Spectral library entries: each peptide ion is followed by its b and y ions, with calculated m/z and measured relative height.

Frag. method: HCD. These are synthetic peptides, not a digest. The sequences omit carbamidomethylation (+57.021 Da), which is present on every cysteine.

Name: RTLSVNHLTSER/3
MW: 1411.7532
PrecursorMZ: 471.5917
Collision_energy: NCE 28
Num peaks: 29
175.119 12 y1
258.156 1 b2
279.174 1 b5^2
303.166 1 y5^2
304.162 1 y2
336.195 1 b6^2
371.240 1 b3
371.696 24 y6^2
391.194 7 y3
404.725 72 b7^2
428.717 7 y7^2
458.272 9 b4
461.267 24 b8^2
478.251 1 y8^2
492.241 100 y4
511.791 6 b9^2
521.767 1 y9^2
555.307 1 b10^2
557.341 13 b5
578.309 1 y10^2
605.325 52 y5
619.828 3 b11^2
628.833 3 y11^2
671.383 63 b6
742.384 8 y6
808.442 10 b7
856.427 2 y7
921.526 1 b8
1042.528 1 y9

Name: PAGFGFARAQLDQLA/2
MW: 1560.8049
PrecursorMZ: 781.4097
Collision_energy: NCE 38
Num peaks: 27
169.097 85 b2
203.139 18 y2
226.119 100 b3
331.198 3 y3
373.187 14 b4
430.208 8 b5
438.230 2 b9^2
502.259 21 b10^2
558.801 7 b11^2
559.309 5 y5
577.277 6 b6
616.315 35 b12^2
648.314 3 b7
680.344 7 b13^2
804.415 12 b8
875.452 8 b9
914.505 7 y8
985.543 14 y9
1003.511 22 b10
1116.595 8 b11
1132.611 11 y10
1189.632 35 y11
1231.622 78 b12
1336.701 9 y12
1359.680 20 b13
1393.722 33 y13
1464.759 22 y14

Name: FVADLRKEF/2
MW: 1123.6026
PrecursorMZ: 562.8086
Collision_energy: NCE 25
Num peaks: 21
166.086 5 y1
247.144 43 b2
295.129 1 y2
318.181 6 b3
346.708 3 y5^2
404.222 2 y6^2
415.748 1 b7^2
423.224 2 y3
433.208 5 b4
439.740 41 y7^2
480.269 32 b8^2
489.274 44 y8^2
546.292 1 b5
579.325 4 y4
692.409 23 y5
702.393 2 b6
807.436 17 y6
830.488 6 b7
878.473 100 y7
959.531 2 b8
977.541 6 y8